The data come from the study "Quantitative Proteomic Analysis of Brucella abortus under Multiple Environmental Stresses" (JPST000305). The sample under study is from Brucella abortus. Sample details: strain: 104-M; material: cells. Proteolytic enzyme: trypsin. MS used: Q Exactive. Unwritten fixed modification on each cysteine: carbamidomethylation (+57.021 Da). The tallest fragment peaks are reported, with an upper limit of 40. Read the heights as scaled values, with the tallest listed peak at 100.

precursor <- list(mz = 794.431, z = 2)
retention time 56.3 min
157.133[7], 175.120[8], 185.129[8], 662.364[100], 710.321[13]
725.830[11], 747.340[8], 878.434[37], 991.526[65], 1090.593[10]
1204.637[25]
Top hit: ALAGANVITDPAAFTR 90%
PTMs: none
Formula: C70H114N20O22
Theoretical neutral mass: 1586.8417 Da
Cleavages seen: 7 of 15
Neutral mass: 1586.847 Da
Peaks accounted for: {"y6": 662.364, "y9": 991.526, "y8": 878.434, "y11": 1204.637, "y10": 1090.593, "y1": 175.120, "b2": 185.129, "a2": 157.133}